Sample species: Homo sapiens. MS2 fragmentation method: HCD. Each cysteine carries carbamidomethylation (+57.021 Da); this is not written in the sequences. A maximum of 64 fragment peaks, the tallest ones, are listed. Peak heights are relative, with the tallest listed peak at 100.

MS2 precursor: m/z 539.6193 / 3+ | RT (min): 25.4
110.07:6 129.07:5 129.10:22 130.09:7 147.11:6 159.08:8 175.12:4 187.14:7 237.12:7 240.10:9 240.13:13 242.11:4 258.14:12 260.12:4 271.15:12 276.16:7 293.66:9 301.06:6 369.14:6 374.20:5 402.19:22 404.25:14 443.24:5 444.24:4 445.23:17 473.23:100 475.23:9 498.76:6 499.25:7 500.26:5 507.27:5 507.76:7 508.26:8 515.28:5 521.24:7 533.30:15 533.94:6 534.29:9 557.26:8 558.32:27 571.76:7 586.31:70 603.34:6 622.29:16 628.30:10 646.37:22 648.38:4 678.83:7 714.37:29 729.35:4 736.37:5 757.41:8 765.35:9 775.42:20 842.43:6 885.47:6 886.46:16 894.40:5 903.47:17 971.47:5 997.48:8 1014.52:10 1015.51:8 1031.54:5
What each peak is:
  129.10 y1-H2O
  130.09 y1-NH3
  147.11 y1
  237.12 b4^2
  258.14 y2-H2O
  271.15 b2
  276.16 y2
  293.66 b5^2
  374.20 a3
  402.19 b3
  404.25 y3
  443.24 y7-H2O^2
  445.23 a4
  473.23 b4
  499.25 IQQE internal
  507.27 y8-H2O^2
  507.76 y8-NH3^2
  508.26 y8-NH3^2+i
  515.28 y4-H2O
  533.30 y4
  533.94 prec-NH3^3
  558.32 a5
  586.31 b5
  646.37 y5
  714.37 b6
  757.41 y6-H2O
  775.42 y6
  842.43 b7
  885.47 y7-H2O
  886.46 y7-NH3
  903.47 y7
  971.47 b8
  1014.52 y8-NH3
  1031.54 y8
Putative peptide: RNMAIQQELEKEK, high
Chemical formula: C67H117N21O23S | Calculated monoisotopic mass: 1615.8352 Da | Precursor mass error: +0.5 ppm | Explained intensity: 72% | Backbone bonds with an ion: 11 of 12 | From protein: STAM-binding protein (STAMBP, O95630) | Residues the ladder does not order: R1-N2